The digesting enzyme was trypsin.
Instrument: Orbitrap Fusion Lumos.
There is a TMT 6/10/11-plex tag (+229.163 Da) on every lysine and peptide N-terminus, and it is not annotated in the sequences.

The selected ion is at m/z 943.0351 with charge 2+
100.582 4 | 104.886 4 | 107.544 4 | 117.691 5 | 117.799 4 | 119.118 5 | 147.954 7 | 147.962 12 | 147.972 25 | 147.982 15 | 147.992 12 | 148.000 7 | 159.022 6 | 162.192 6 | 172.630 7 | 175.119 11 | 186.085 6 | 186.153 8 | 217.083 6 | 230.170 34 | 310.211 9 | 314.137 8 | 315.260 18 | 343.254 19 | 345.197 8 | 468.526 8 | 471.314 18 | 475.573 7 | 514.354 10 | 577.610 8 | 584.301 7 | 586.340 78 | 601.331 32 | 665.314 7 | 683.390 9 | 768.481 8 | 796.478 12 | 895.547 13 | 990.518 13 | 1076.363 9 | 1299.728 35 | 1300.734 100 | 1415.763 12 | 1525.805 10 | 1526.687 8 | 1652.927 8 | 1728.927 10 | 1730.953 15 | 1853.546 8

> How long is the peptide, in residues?
14 residues.

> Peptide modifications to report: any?
No reportable modification.

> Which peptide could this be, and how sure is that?
LQDPLVLFEPESLR
Est. probability: 99%

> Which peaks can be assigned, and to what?
586.340 = b3, 1299.728 = y11, 230.170 = intact tag, 601.331 = y5, 343.254 = b1, 315.260 = a1, 471.314 = b2, 990.518 = y8, 895.547 = b6, 796.478 = b5, 175.119 = y1, 1525.805 = y13-NH3, 310.211 = int. PLV, 683.390 = b4, 768.481 = a5, 314.137 = int. PES, 584.301 = y5-NH3

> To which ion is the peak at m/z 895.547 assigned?
m/z: 895.547 | Ion: b6 | Description: the first 6 residues (LQDPLV), charge 1+

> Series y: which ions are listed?
y1, y5, y8 and y11.